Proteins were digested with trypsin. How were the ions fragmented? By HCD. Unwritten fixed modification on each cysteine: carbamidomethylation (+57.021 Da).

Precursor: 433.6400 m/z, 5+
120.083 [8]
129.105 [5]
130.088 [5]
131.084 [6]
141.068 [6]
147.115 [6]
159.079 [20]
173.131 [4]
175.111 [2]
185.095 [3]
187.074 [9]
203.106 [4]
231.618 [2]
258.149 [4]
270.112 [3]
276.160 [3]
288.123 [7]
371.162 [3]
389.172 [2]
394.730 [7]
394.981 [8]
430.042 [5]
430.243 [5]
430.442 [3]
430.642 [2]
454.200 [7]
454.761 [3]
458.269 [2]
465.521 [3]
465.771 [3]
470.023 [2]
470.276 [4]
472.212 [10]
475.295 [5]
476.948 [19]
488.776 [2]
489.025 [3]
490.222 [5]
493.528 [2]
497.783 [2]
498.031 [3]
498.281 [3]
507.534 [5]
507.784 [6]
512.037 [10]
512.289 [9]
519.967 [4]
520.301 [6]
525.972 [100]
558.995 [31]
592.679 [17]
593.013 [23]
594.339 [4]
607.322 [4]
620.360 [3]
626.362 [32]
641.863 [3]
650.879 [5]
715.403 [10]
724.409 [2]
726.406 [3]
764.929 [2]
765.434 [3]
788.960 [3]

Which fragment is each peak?
  120.08 F immonium
  129.11 y1-18
  130.09 y1-17
  131.08 a2
  141.07 b2-18
  147.12 y1
  159.08 b2
  175.11 int TT-28
  185.10 int TT-18
  187.07 int GE
  203.11 int TT
  258.15 y2-18
  270.11 b3-18
  276.16 y2
  288.12 b3
  371.16 b4-18
  389.17 b4
  430.04 precursor-18^5
  430.24 precursor-18^5 isotope
  430.44 precursor-18^5 2nd isotope
  430.64 precursor-18^5 3rd isotope
  472.21 b5-18
  476.95 y12^3
  490.22 b5
  525.97 y13^3
  559.00 y14^3
  592.68 y15^3
  593.01 y15^3 isotope
  626.36 y16^3

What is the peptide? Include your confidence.
1) TGETTVFSVGRFRVTHIEK - 99%

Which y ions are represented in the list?
y1, y2, y12, y13, y14, y15 and y16.

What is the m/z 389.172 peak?
mz=389.172; ion=b4; description=the first 4 residues (TGET), charge 1+